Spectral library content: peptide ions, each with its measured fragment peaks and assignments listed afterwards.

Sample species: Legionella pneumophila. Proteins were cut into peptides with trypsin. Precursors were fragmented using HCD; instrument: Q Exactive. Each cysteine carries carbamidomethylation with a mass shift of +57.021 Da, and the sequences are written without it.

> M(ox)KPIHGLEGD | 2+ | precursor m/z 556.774
peak_mz:101.071 | RelativeIntensity:7; peak_mz:110.072 | RelativeIntensity:22 | ann:imm(H); peak_mz:129.102 | RelativeIntensity:67; peak_mz:134.045 | RelativeIntensity:43 | ann:y1+;
peak_mz:136.076 | RelativeIntensity:5; peak_mz:139.087 | RelativeIntensity:12; peak_mz:141.102 | RelativeIntensity:8; peak_mz:143.118 | RelativeIntensity:17 | ann:int(GL-CO);
peak_mz:147.113 | RelativeIntensity:9; peak_mz:165.069 | RelativeIntensity:7; peak_mz:167.081 | RelativeIntensity:8; peak_mz:169.061 | RelativeIntensity:6;
peak_mz:171.113 | RelativeIntensity:25 | ann:int(GL); peak_mz:175.119 | RelativeIntensity:6; peak_mz:183.076 | RelativeIntensity:7; peak_mz:184.108 | RelativeIntensity:33;
peak_mz:186.087 | RelativeIntensity:6; peak_mz:191.066 | RelativeIntensity:27 | ann:y2+; peak_mz:193.097 | RelativeIntensity:6; peak_mz:200.103 | RelativeIntensity:18;
peak_mz:212.139 | RelativeIntensity:72 | ann:b2-CH4SO+; peak_mz:214.034 | RelativeIntensity:15; peak_mz:243.134 | RelativeIntensity:6 | ann:int(LE); peak_mz:258.127 | RelativeIntensity:7 | ann:b2-H2O+;
peak_mz:259.111 | RelativeIntensity:8 | ann:b2-NH3+; peak_mz:276.137 | RelativeIntensity:38 | ann:b2+; peak_mz:284.087 | RelativeIntensity:6; peak_mz:300.155 | RelativeIntensity:8 | ann:int(GLE);
peak_mz:302.098 | RelativeIntensity:25 | ann:y3-H2O+; peak_mz:302.358 | RelativeIntensity:7; peak_mz:302.369 | RelativeIntensity:7; peak_mz:308.171 | RelativeIntensity:8 | ann:int(IHG);
peak_mz:320.108 | RelativeIntensity:11 | ann:y3+; peak_mz:336.167 | RelativeIntensity:6; peak_mz:340.681 | RelativeIntensity:24 | ann:b6++; peak_mz:348.203 | RelativeIntensity:17 | ann:int(PIH);
peak_mz:351.226 | RelativeIntensity:7; peak_mz:365.224 | RelativeIntensity:7; peak_mz:383.225 | RelativeIntensity:17; peak_mz:397.223 | RelativeIntensity:15 | ann:b7++;
peak_mz:405.224 | RelativeIntensity:6 | ann:int(PIHG); peak_mz:429.745 | RelativeIntensity:17; peak_mz:437.214 | RelativeIntensity:9 | ann:int(HGLE); peak_mz:461.744 | RelativeIntensity:32 | ann:b8++;
peak_mz:486.273 | RelativeIntensity:8 | ann:b4+; peak_mz:490.213 | RelativeIntensity:8 | ann:y5+; peak_mz:490.255 | RelativeIntensity:9 | ann:b9++; peak_mz:518.309 | RelativeIntensity:25 | ann:int(PIHGL);
peak_mz:524.775 | RelativeIntensity:18 | ann:precursor-CH4SO++; peak_mz:547.768 | RelativeIntensity:7 | ann:precursor-H2O++; peak_mz:559.335 | RelativeIntensity:10 | ann:b5-CH4SO+; peak_mz:623.333 | RelativeIntensity:21 | ann:b5+;
peak_mz:627.273 | RelativeIntensity:47 | ann:y6+; peak_mz:647.351 | RelativeIntensity:31 | ann:int(PIHGLE); peak_mz:680.354 | RelativeIntensity:8 | ann:b6+; peak_mz:704.373 | RelativeIntensity:14;
peak_mz:729.440 | RelativeIntensity:11 | ann:b7-CH4SO+; peak_mz:740.358 | RelativeIntensity:5 | ann:y7+; peak_mz:793.438 | RelativeIntensity:14 | ann:b7+; peak_mz:813.435 | RelativeIntensity:5;
peak_mz:819.399 | RelativeIntensity:16 | ann:y8-H2O+; peak_mz:837.410 | RelativeIntensity:100 | ann:y8+; peak_mz:912.506 | RelativeIntensity:12; peak_mz:922.481 | RelativeIntensity:6 | ann:b8+
Est. probability: 0.99